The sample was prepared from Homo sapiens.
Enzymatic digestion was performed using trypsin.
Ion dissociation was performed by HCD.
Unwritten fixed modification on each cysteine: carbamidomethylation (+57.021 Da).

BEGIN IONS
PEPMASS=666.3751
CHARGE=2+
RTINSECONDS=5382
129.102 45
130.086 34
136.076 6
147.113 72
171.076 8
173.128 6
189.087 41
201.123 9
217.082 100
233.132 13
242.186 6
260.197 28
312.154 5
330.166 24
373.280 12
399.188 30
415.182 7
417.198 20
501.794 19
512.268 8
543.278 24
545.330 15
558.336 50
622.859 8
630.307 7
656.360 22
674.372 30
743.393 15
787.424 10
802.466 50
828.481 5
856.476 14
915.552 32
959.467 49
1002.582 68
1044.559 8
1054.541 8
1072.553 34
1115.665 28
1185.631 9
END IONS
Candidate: SELSLKEGDIIK (99%)
Error: +0.9 ppm
Backbone bonds with an ion: 10 of 11
From protein: Proto-oncogene vav (VAV1, P15498)
Location: 799-810
Taxon: Homo sapiens
Neutral mass: 1330.736 Da
Stretches of unproven order: G8-D9
What each peak is:
* 147.11 = y(1)
* 260.20 = y(2)
* 373.28 = y(3)
* 545.33 = y(5)
* 674.37 = y(6)
* 802.47 = y(7)
* 915.55 = y(8)
* 1002.58 = y(9)
* 501.79 = y(9)²⁺
* 1115.67 = y(10)
* 558.34 = y(10)²⁺
* 622.86 = y(11)²⁺
* 217.08 = b(2)
* 330.17 = b(3)
* 417.20 = b(4)
* 787.42 = b(7)
* 959.47 = b(9)
* 1072.55 = b(10)
* 1185.63 = b(11)
* 129.10 = y(1)-H2O
* 130.09 = y(1)-NH3
* 242.19 = y(2)-H2O
* 656.36 = y(6)-H2O
* 312.15 = b(3)-H2O
* 399.19 = b(4)-H2O
* 512.27 = b(5)-H2O
* 1054.54 = b(10)-H2O
* 189.09 = a(2)
* 1044.56 = a(10)
* 173.13 = int(LS-CO)
* 201.12 = int(LS)
* 415.18 = int(EGDI)